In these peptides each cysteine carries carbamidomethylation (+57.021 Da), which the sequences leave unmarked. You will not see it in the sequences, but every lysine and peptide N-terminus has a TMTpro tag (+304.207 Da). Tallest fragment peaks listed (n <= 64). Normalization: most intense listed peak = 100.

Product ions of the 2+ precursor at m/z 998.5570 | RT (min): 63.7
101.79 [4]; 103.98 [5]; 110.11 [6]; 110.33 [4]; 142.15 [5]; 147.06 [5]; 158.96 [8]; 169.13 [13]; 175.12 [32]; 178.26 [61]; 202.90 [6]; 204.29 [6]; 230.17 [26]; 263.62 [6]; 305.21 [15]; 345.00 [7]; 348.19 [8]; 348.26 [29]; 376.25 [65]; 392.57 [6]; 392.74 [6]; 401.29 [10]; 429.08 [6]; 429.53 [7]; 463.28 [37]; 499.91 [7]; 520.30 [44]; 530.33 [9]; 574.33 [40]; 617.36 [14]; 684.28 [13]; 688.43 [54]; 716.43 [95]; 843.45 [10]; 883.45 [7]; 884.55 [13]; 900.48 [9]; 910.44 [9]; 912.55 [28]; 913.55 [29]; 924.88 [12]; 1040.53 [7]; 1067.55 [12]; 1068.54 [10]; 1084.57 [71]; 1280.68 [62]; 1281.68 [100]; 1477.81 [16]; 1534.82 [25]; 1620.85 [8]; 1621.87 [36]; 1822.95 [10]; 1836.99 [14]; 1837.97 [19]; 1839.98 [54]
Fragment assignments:
mz,ion
175.12,y1
305.21,intact tag
348.26,a1
376.25,b1
401.29,y3
463.28,b2
520.30,b3
530.33,y4
617.36,b4
688.43,a5
716.43,b5
843.45,y7
883.45,y8-NH3
884.55,a7
900.48,y8
912.55,b7
913.55,b7 isotope
1084.57,y10
1280.68,y12
1620.85,y16
What it could be:
#1 ASGPVPVPSGPSEELLR (99%)
Calculated mass: 1995.0961 Da
Mass error: +1.7 ppm
Source protein: EMILIN-1 (Emilin1, Q99K41)
Protein positions: 277-293
Organism: Mus musculus
Observed mass: 1995.099 Da

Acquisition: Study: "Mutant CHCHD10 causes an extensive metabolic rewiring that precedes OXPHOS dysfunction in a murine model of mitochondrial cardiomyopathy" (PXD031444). Material from Mus musculus was analysed. Heart tissue was minced, homogenized and lysed in 9 M urea, 50 mM Tris pH 8 with phosphatase and protease inhibitors. LC-MS/MS was run on an Orbitrap Fusion Lumos. Conditions of this sample: material: heart. Enzyme used for proteolysis: trypsin. The spectra come from Orbitrap Fusion Lumos, and fragmentation was by HCD.